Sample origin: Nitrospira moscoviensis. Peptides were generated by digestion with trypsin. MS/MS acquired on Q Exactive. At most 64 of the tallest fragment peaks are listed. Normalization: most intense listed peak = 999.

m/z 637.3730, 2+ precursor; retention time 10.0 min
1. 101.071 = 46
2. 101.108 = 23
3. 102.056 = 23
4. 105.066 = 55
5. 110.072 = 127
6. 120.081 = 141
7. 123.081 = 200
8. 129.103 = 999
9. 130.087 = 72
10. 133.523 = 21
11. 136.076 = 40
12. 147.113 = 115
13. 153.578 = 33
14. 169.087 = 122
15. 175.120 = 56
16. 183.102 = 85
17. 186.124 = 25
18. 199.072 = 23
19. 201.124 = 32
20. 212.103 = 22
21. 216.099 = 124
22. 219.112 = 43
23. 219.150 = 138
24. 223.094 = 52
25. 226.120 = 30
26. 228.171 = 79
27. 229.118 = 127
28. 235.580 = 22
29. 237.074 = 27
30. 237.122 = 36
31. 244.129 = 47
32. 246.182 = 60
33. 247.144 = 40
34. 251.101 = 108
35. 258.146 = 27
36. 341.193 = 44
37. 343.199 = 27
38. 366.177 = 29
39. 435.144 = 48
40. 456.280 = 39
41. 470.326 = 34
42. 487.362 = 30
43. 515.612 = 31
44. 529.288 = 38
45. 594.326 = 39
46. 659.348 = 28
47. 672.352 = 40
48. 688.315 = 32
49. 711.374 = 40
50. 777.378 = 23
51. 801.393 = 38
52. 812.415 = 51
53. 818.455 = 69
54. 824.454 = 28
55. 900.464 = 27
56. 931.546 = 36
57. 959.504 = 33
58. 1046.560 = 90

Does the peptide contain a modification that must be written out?
Nope.

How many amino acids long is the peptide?
11 residues in total.

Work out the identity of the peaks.
K immonium 101.108
E immonium 102.056
y1-H2O 129.103
y1-NH3 130.087
y1 147.113
b2 228.171
y2 246.182
b3 343.199
b4 456.280
y4-NH3 470.326
y4 487.362
b6 672.352
y7 818.455
y8 931.546
y9 1046.560

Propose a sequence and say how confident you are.
VKDLSEDKIVK
P(correct): 99%

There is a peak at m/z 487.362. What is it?
The peak at m/z 487.362 comes from y4, that is, the last 4 residues (KIVK), charge 1+.

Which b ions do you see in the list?
b2, b3, b4 and b6.

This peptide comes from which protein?
Small ribosomal subunit protein uS13 (rpsM, A0A0K2G9N0), residues 45 to 55.

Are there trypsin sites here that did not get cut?
The missed-cleavage count is 2, with no cut after K2 and K8.